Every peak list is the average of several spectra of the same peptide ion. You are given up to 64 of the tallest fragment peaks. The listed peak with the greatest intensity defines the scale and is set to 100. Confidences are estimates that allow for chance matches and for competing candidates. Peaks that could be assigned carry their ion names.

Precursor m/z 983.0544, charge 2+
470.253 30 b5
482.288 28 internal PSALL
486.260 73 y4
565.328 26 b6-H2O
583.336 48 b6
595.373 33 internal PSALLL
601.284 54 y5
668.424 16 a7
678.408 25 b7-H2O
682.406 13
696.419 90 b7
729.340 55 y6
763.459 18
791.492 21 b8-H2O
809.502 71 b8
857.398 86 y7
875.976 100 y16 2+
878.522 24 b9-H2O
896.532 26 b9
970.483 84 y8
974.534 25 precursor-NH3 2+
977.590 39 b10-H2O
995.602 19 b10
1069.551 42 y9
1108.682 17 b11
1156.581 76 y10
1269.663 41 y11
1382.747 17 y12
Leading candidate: LTPSALLLSVLQQDPDVR
Posterior probability: 0.99
Chemical formula: C87H149N23O28
Calculated monoisotopic mass: 1964.0942 Da
Explained intensity: 97%
Bonds covered: 11 of 17
Order taken from the database: L1-T2, P3-A5, P15-R18

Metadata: The sample analysed here came from Zea mays. Which fragmentation method? CID.